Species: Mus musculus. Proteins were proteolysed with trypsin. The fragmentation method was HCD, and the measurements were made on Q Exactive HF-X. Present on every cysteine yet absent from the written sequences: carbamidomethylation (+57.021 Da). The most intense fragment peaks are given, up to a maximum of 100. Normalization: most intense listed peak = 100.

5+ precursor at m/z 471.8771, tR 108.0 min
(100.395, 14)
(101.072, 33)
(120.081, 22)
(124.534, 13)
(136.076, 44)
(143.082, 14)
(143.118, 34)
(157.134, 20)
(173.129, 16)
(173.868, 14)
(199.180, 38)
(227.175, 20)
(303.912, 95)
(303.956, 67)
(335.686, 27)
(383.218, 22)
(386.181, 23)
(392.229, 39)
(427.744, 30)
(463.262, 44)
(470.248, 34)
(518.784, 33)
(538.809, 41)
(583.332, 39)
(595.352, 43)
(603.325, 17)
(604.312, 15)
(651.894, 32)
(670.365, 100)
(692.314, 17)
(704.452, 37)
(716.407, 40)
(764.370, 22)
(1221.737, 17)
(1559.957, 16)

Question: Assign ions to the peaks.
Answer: 383.218 (y3+ +HAR); 470.248 (y4+ +S); 583.332 (y5+ +L); 670.365 (y6+ +S); 335.686 (y6++); 392.229 (y7++ +L); 427.744 (y8++ +A); 463.262 (y9++ +A); 704.452 (b7+); 538.809 (b10++ +KDE); 595.352 (b11++ +L); 651.894 (b12++ +L); 518.784 (y10-NH3++); 143.118 (a2+); 143.082 (int(AA)); 199.180 (int(LL-CO)); 227.175 (int(LL)); 101.072 (imm. Q)

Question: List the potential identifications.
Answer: {"GIGHLLLKDELLQAALSLSHAR": "confident, 99%"}

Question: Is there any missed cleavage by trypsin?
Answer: Count: 1. Location: after K8.

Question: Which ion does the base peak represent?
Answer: m/z 670.365 represents y6+, namely the last 6 residues (SLSHAR), charge 1+.